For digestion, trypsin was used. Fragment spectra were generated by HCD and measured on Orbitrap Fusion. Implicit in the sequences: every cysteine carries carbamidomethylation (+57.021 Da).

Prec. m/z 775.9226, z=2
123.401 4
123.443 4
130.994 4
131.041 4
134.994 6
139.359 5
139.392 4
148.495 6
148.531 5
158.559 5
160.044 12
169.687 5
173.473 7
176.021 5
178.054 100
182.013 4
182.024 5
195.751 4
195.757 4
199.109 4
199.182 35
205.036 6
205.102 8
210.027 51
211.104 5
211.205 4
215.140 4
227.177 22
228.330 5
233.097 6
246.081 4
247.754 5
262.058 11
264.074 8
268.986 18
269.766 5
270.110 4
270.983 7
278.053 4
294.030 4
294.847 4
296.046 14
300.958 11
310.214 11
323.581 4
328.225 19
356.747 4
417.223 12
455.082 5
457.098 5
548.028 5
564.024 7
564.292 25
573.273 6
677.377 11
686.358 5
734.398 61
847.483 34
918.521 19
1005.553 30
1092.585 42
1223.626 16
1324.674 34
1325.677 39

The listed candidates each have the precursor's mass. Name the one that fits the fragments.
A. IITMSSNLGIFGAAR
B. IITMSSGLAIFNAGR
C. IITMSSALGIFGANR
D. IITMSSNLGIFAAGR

C, namely IITMSSALGIFGANR. How many b and y ions match? 7 for A, 10 for B, 12 for C and 7 for D.

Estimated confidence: confident
Peak assignments: 199.182: a2; 205.102: int TM-CO; 215.140: int IT; 227.177: b2; 233.097: int TM; 310.214: b3-H2O; 328.225: b3; 417.223: y4; 564.292: y5; 677.377: y6; 686.358: b7-H2O; 734.398: y7; 847.483: y8; 918.521: y9; 1005.553: y10; 1092.585: y11; 1223.626: y12; 1324.674: y13; 1325.677: y13 M+1